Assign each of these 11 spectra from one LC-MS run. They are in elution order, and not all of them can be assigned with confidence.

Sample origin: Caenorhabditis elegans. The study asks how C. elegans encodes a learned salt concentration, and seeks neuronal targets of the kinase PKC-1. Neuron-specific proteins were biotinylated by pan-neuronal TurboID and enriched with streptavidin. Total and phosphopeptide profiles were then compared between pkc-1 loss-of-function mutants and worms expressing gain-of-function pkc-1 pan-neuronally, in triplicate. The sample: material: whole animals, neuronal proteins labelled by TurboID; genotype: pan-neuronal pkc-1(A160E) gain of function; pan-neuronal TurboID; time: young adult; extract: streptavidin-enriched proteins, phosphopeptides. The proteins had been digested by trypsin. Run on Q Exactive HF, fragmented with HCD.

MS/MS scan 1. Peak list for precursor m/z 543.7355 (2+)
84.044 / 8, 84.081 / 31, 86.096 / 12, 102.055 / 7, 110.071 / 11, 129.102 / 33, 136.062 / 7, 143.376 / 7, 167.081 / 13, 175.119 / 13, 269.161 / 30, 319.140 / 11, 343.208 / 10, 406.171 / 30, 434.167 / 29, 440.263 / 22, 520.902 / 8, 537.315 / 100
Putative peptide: [-17.0265]-QSS[+79.9663]PSPPPAR
Est. probability: 40%
Could also be: [-17.0265]-QSSPS[+79.9663]PPPAR [40%]; [-17.0265]-QS[+79.9663]SPSPPPAR [5%]
From protein: Aggrecan core protein (CELE_T23E7.2, H2KZS2); Position in protein: 578-587
Assignments (first sequence):
mz,ion
175.12,y1
343.21,y3
440.26,y4
537.32,y5
269.16,y5²⁺
84.04,a1

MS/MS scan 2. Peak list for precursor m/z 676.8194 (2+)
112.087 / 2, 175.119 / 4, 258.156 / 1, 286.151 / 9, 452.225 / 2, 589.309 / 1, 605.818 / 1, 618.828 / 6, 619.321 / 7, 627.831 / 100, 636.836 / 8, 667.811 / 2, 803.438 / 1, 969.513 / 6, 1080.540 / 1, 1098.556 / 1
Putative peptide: REPS[+79.9663]LTGQSAAR
Est. probability: 90%
Could also be: none
Monoisotopic mass: 1351.6245 Da; Intensity explained: 86%; Backbone bonds with an ion: 4 of 11; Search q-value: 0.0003; From protein: Calcium-transporting ATPase (mca-3, B7CED8); Position in protein: 1127-1138; Order not shown by the fragments: R1-E2, P3-S4, L5-T6, G7-A11
Assignments:
mz,ion
175.12,y1
589.31,y6
803.44,y8
286.15,b2
969.51,y10-H3PO4
1098.56,y11-H3PO4
452.23,b4-H3PO4
1080.54,b11-H3PO4
258.16,a2
627.83,precursor-H3PO4²⁺
667.81,precursor-H2O²⁺
112.09,Imm-R-NH3

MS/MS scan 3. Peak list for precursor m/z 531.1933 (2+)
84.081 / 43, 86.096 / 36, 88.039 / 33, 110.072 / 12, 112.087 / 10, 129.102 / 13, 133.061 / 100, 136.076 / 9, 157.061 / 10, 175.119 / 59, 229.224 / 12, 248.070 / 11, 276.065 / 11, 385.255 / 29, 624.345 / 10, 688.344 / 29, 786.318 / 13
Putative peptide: DC[+57.0215]SM[+15.9949]S[+79.9663]PIR
Est. probability: 70%
Could also be: DC[+57.0215]S[+79.9663]M[+15.9949]SPIR [20%]
From protein: SCP domain-containing protein (CELE_F57B7.2, B6EU60); Position in protein: 301-308
Assignments (first sequence):
mz,ion
175.12,y1
385.26,y3
786.32,y6
276.07,b2
688.34,y6-H3PO4
88.04,a1
248.07,a2
86.10,Imm-L/I
112.09,Imm-R-NH3

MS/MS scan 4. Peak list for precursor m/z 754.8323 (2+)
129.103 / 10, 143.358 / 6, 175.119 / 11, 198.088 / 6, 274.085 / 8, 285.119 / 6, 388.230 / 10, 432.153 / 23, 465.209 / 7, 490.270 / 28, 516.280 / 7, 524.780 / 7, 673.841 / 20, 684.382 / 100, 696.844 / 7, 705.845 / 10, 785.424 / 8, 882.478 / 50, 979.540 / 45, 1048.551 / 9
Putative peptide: ASGM[+15.9949]S[+79.9663]PPTPAQNVR
Est. probability: 95%
Could also be: none
Monoisotopic mass: 1507.6490 Da; Intensity explained: 83%; Backbone bonds with an ion: 7 of 13; From protein: Homeobox protein ceh-38 (ceh-38, Q19720); Position in protein: 400-413; Order not shown by the fragments: A1-S5, P9-A10, N12-V13
Assignments:
mz,ion
175.12,y1
388.23,y3
516.28,y4
684.38,y6
785.42,y7
882.48,y8
979.54,y9
490.27,y9²⁺
1048.55,y10-H3PO4
524.78,y10-H3PO4²⁺
198.09,b3-H2O
432.15,b5-H3PO4
705.85,precursor-H3PO4²⁺

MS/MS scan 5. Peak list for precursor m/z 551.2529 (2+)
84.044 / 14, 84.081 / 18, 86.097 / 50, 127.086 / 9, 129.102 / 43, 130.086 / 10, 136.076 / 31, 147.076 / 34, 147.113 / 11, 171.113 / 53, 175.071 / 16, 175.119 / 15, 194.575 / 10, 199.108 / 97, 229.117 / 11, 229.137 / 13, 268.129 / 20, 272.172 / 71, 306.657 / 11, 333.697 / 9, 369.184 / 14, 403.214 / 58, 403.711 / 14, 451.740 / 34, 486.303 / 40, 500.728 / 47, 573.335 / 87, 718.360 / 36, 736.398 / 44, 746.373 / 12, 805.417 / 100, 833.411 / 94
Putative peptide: TPS[+79.9663]YSTIPR
Est. probability: 99%
Could also be: none
Monoisotopic mass: 1100.4903 Da; Intensity explained: 66%; Backbone bonds with an ion: 7 of 8; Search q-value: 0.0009; From protein: ZZ-type domain-containing protein (sqst-2, Q9N3Z0); Position in protein: 19-27; Order not shown by the fragments: T6-I7
Assignments:
mz,ion
175.12,y1
272.17,y2
486.30,y4
573.34,y5
736.40,y6
500.73,y8²⁺
199.11,b2
805.42,y7-H3PO4
403.21,y7-H3PO4²⁺
451.74,y8-H3PO4²⁺
268.13,b3-H3PO4
171.11,a2
86.10,Imm-L/I
136.08,Imm-Y

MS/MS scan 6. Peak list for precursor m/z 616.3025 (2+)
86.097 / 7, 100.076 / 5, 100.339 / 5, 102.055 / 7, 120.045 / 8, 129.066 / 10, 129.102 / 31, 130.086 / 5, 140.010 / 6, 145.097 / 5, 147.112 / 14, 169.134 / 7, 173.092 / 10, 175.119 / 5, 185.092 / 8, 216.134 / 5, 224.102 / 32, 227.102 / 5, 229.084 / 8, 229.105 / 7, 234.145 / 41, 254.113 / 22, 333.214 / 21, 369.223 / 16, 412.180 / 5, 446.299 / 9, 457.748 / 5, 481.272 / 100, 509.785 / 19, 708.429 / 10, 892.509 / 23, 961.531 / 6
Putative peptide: ATS[+79.9663]PSYVIVSK
Est. probability: 99%
Could also be: none
Monoisotopic mass: 1230.5897 Da; Intensity explained: 63%; Backbone bonds with an ion: 7 of 10; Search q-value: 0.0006; From protein: 63 kDa sperm flagellar membrane protein (CELE_ZC247.1, G5EBP5); Position in protein: 166-176; Order not shown by the fragments: A1-T2, P4-S5, Y6-V7
Assignments:
mz,ion
147.11,y1
234.15,y2
333.21,y3
446.30,y4
708.43,y6
892.51,y8
173.09,b2
129.10,y1-H2O
130.09,y1-NH3
216.13,y2-H2O
961.53,y9-H3PO4
481.27,y9-H3PO4²⁺
145.10,a2
185.09,PS internal
86.10,Imm-L/I

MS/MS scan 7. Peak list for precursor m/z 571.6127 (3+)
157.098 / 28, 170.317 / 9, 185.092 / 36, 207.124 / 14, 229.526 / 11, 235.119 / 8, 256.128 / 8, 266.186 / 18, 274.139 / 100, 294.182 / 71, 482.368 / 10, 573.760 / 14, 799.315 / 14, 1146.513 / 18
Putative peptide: RM[+15.9949]S[+79.9663]VTQPHLPPVPSA
Est. probability: 35%
Could also be: RM[+15.9949]SVT[+79.9663]QPHLPPVPSA [20%]
Assignments (first sequence):
mz,ion
274.14,y3
799.32,b6
1146.51,b9
573.76,b9²⁺
256.13,y3-H2O
157.10,PS-CO internal
185.09,PS internal
207.12,PH-CO internal
235.12,PH internal
294.18,PPV internal

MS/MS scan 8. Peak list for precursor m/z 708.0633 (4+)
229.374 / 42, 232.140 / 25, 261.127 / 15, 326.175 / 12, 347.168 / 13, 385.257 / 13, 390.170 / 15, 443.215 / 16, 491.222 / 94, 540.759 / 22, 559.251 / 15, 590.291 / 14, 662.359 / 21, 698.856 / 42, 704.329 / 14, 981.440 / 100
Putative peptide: IHQHFDQS[+79.9663]SFDEVVVPTSHPDDGR
Est. probability: 45%
Could also be: IHQHFDQSS[+79.9663]FDEVVVPTSHPDDGR [45%]
From protein: Protein clarinet (cla-1, W6RTA4); Position in protein: 4343-4366
Assignments (first sequence):
mz,ion
232.14,y2
347.17,y3
559.25,y5
981.44,y9
491.22,y9²⁺
540.76,y10²⁺
590.29,y11²⁺
443.22,DEVV internal

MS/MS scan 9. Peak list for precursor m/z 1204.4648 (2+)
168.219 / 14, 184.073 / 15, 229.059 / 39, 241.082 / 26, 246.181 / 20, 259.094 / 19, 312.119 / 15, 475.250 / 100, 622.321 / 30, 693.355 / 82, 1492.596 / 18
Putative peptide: EAEEETEEES[+79.9663]DDEIAFGGDVK
Est. probability: 40%
Could also be: EAEEET[+79.9663]EEESDDEIAFGGDVK [15%]
Assignments (first sequence):
mz,ion
246.18,y2
475.25,y5
622.32,y6
693.36,y7
312.12,b3-H2O
241.08,EE-H2O internal
259.09,EE internal

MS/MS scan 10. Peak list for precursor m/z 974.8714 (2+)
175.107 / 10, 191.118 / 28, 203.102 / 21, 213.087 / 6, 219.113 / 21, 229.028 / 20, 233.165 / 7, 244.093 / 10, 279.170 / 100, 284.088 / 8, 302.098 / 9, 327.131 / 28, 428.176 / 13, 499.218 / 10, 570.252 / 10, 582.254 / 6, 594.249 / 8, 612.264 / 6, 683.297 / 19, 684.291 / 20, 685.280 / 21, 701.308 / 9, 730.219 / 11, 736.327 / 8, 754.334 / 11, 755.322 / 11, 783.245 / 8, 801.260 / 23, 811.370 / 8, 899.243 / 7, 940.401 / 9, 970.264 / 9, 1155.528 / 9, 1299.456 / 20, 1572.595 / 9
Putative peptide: TTPDNTAADS[+79.9663]DEEGDAFL
Est. probability: 50%
Could also be: TTPDNT[+79.9663]AADSDEEGDAFL [5%]
Assignments (first sequence):
mz,ion
279.17,y2
203.10,b2
701.31,b7
612.26,b6-H2O
683.30,b7-H2O
684.29,b7-NH3
754.33,b8-H2O
755.32,b8-NH3
1572.60,b16-H3PO4
175.11,a2
191.12,AF-CO internal
213.09,PD internal
219.11,AF internal
244.09,GDA internal
284.09,EGD-H2O internal
302.10,EGD internal
327.13,PDN internal
428.18,TPDN internal
499.22,PDNTA internal
570.25,PDNTAA internal

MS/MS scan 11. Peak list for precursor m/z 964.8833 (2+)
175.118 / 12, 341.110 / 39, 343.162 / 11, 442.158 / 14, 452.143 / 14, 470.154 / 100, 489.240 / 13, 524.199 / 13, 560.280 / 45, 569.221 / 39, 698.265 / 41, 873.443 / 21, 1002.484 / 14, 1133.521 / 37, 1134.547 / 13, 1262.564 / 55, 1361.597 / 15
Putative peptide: [+42.0106]-S[+79.9663]DNEVEMEDVVANAER
Est. probability: 99%
Could also be: none
Monoisotopic mass: 1927.7507 Da; Intensity explained: 86%; Backbone bonds with an ion: 7 of 15; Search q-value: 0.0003; From protein: RNA-binding protein rnp-4 (rnp-4, Q21832); Position in protein: 2-17; Order not shown by the fragments: S1-V5, D9-V11, N13-E15
Assignments:
mz,ion
175.12,y1
489.24,y4
560.28,y5
873.44,y8
1002.48,y9
1133.52,y10
1262.56,y11
341.11,b3-H3PO4
470.15,b4-H3PO4
569.22,b5-H3PO4
698.27,b6-H3PO4
343.16,NEV internal